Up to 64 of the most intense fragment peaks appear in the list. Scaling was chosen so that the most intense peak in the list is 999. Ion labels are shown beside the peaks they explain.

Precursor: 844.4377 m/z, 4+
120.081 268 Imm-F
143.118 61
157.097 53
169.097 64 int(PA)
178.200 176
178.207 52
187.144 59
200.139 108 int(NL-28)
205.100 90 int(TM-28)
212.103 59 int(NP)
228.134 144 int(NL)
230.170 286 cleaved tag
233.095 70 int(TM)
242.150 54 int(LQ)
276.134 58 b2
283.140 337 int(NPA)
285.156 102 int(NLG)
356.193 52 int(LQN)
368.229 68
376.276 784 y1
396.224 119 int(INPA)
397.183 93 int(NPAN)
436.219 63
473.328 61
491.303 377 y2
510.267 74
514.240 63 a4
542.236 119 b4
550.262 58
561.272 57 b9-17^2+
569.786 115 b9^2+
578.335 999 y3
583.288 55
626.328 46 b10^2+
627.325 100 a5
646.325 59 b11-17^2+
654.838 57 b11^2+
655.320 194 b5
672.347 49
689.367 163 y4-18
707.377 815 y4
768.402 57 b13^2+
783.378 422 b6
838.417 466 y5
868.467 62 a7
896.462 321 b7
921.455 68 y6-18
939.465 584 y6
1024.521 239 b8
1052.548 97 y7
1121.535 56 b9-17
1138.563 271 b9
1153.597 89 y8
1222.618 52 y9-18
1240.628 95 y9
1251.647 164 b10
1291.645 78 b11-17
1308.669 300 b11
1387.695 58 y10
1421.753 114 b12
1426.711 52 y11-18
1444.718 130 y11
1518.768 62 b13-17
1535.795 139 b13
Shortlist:
1) FQEHLQLQNLGINPANIGFSTLTMESDK(+229.16) (99%)
Modifications: a TMT 6/10/11-plex tag on K28 | Elemental formula: C146[13C]4H237N38[15N]O47S | Calculated monoisotopic mass: 3373.7179 Da | Share of listed intensity explained: 92% | Neutral mass: 3373.722 Da

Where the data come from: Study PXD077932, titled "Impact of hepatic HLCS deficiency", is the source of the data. Species: Mus musculus. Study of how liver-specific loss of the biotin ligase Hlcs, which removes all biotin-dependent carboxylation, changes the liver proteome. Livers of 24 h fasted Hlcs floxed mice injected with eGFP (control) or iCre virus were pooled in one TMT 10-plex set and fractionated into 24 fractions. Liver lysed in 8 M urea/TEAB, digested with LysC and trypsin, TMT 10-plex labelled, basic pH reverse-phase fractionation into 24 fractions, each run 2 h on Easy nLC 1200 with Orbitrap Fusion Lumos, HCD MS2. Recorded for this sample: run type: fraction series; material: liver; genotype: Hlcs floxed; time: 24 h fasted; tmt mix: eGFP-injected control and iCre-injected Hlcs liver knockout; fraction: 7. Protease used: trypsin. Spectra were acquired by HCD fragmentation; the instrument was Orbitrap Fusion Lumos.